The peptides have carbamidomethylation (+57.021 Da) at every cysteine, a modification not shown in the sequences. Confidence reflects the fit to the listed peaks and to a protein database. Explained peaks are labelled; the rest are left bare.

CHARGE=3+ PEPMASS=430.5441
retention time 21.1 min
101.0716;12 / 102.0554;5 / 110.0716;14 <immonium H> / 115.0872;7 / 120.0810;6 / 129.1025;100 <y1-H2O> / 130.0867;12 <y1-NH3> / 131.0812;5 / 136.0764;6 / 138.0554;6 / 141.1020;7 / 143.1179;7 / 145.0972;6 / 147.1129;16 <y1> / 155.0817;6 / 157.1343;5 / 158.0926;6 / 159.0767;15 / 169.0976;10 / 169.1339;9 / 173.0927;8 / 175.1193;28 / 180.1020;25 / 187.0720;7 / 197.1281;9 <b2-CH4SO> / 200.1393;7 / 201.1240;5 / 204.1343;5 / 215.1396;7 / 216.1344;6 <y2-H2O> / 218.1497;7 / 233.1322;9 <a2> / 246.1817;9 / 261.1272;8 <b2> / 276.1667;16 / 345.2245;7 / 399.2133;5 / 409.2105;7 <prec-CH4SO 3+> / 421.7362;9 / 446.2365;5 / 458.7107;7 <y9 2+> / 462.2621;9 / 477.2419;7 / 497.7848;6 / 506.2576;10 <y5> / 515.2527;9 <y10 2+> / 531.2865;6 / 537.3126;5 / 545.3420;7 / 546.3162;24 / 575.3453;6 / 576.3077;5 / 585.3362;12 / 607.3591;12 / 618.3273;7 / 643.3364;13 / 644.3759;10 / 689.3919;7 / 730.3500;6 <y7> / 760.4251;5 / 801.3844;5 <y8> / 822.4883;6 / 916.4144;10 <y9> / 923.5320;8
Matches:
  LM(ox)IDASHANSSK (confidence 99%)
Mods: oxidation on M2
Molecular formula: C52H88N16O20S
Monoisotopic mass: 1288.6082 Da
Precursor error: +1.8 ppm
Backbone bonds with an ion: 6 of 11
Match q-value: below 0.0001
Stretches of unproven order: L1-M2, S6-H7, A8-S11

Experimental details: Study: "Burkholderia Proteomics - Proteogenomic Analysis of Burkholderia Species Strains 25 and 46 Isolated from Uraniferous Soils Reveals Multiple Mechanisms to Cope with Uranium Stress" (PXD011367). Sample species: Burkholderia sp. H5.7(2011). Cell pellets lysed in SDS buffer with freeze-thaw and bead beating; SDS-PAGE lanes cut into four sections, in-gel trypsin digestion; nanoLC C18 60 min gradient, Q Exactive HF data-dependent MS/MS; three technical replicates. Recorded for this sample: strain: SRS-46; genome: SAMN08567954; material: cells; treatment: uranyl nitrate; dose: 1000 µM uranium; time: 1 day; medium: 4 M medium with 0.04% yeast extract. The peptides come from proteins digested with trypsin.